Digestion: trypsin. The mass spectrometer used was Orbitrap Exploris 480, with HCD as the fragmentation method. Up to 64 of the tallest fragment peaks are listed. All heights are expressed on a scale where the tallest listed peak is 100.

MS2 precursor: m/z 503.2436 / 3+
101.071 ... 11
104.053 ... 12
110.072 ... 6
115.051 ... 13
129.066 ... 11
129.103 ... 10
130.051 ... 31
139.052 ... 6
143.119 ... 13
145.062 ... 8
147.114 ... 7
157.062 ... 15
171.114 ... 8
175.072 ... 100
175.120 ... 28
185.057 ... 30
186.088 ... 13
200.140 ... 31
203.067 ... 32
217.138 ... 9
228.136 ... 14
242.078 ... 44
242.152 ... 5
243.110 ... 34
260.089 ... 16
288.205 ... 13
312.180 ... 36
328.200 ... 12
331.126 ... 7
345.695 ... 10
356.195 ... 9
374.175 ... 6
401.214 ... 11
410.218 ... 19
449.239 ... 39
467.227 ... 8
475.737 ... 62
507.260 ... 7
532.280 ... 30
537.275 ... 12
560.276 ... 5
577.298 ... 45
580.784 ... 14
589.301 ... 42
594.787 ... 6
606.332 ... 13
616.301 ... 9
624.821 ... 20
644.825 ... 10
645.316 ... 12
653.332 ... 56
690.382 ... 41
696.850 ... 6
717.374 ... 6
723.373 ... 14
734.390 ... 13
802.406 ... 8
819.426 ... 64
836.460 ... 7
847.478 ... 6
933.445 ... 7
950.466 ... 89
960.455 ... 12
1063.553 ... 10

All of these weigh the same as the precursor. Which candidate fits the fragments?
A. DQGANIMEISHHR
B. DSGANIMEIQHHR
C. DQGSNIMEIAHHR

Candidate B, DSGANIMEIQHHR. In terms of matched b and y ions, the counts are 4 for A, 19 for B and 4 for C.

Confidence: 99%
Marked peaks: imm(Q) at 101.071, imm(M) at 104.053, imm(H) at 110.072, int. GA at 129.066, int. SG at 145.062, a2 at 175.072, y1 at 175.120, b2-18 at 185.057, int. AN at 186.088, int. NI-28 at 200.140, b2 at 203.067, int. NI at 228.136, b3-18 at 242.078, int. IQ at 242.152, int. GAN at 243.110, b3 at 260.089, y2 at 312.180, b4 at 331.126, y5(2+) at 345.695, int. GANI at 356.195, int. IME at 374.175, y6-18(2+) at 401.214, y6(2+) at 410.218, y3 at 449.239, y7-17(2+) at 467.227, y7(2+) at 475.737, y8(2+) at 532.280, y4-17 at 560.276, y4 at 577.298, y9-17(2+) at 580.784, y9(2+) at 589.301, y10-17(2+) at 616.301, y10(2+) at 624.821, y11(2+) at 653.332, y5 at 690.382, y12(2+) at 696.850, y6-17 at 802.406, y6 at 819.426, y7-17 at 933.445, y7 at 950.466, y8 at 1063.553